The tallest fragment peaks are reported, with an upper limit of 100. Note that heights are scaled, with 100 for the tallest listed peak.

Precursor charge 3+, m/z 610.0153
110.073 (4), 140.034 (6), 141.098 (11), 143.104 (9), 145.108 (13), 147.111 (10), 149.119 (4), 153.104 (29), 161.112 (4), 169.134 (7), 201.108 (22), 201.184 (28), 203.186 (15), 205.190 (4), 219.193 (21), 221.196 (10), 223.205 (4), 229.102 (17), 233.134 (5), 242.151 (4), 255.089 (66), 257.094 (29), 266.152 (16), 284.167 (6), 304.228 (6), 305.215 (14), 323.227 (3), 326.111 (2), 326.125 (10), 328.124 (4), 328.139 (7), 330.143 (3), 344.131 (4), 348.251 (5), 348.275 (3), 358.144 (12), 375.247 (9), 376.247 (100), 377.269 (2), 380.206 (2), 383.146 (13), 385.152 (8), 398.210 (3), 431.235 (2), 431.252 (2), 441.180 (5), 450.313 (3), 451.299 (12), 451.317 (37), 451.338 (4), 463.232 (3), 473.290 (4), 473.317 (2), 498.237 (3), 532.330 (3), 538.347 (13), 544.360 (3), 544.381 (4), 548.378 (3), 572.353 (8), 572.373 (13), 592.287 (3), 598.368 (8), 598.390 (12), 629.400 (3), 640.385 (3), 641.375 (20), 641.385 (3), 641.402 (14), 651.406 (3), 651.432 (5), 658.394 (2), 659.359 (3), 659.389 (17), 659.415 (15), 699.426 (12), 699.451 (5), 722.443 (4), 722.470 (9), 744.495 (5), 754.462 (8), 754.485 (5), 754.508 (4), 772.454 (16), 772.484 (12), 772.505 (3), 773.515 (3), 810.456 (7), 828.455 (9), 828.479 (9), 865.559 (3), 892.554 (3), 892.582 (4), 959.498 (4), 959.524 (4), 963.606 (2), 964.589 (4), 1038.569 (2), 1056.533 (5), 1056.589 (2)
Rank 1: [iTRAQ8plex]-APVSLPMETFK[iTRAQ8plex]
Certainty: almost certain
Other candidates: nothing close
Modified residues: an iTRAQ 8-plex tag on the N-terminus and an iTRAQ 8-plex tag on K11; Calculated mass: 1827.0426 Da; Precursor neutral mass: 1827.024 Da; Order not shown by the fragments: P2-V3
Peaks accounted for:
451.317,y1
598.390,y2
699.426,y3
828.479,y4
959.524,y5
1056.589,y6
376.247,b1
572.373,b3
659.415,b4
772.484,b5
810.456,y4-H2O
1038.569,y6-H2O
641.385,b4-H2O
754.485,b5-H2O
348.251,a1
544.381,a3
744.495,a5
358.144,PME internal
305.215,cleaved tag

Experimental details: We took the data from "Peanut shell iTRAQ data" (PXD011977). organism=Arachis hypogaea. Sample details: run type: fraction series; material: shell; extract: high-pH reversed-phase peptide fraction; itraq channels: mixed treatment conditions. Peptides were produced with trypsin as the protease. Spectrometer: TripleTOF 5600.